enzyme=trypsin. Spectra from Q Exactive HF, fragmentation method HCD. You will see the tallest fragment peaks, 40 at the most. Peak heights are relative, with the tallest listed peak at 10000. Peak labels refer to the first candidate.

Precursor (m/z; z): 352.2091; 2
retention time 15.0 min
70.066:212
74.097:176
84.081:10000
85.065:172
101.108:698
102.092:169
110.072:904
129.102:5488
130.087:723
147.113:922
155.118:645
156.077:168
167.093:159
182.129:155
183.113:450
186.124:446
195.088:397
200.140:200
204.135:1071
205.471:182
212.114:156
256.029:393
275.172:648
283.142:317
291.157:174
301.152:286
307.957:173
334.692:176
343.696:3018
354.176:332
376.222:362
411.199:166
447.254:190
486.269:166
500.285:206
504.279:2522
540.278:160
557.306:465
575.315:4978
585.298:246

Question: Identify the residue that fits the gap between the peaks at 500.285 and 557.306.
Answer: Between the peaks lies a gap of 57.021, matching glycine (G), for which the residue mass is 57.021.

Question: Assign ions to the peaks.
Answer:
- immonium K-NH3, 84.08
- a1+, 101.11
- y1-H2O+, 129.10
- y1-NH3+, 130.09
- y1+, 147.11
- b2-H2O+, 182.13
- b2-NH3+, 183.11
- y2-H2O+, 186.12
- b2+, 200.14
- y2+, 204.14
- y3+, 275.17
- int. AGAT, 301.15
- p-NH3++, 343.70
- y4+, 376.22
- y5+, 447.25
- y6-H2O+, 486.27
- b6+, 500.29
- y6+, 504.28
- b7-NH3+, 540.28
- b7+, 557.31
- y7+, 575.32

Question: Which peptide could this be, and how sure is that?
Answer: KAGATAGK
Estimated confidence: high

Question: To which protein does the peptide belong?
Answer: Histone H1.3 (H1-3, P16402), residues 26 to 33.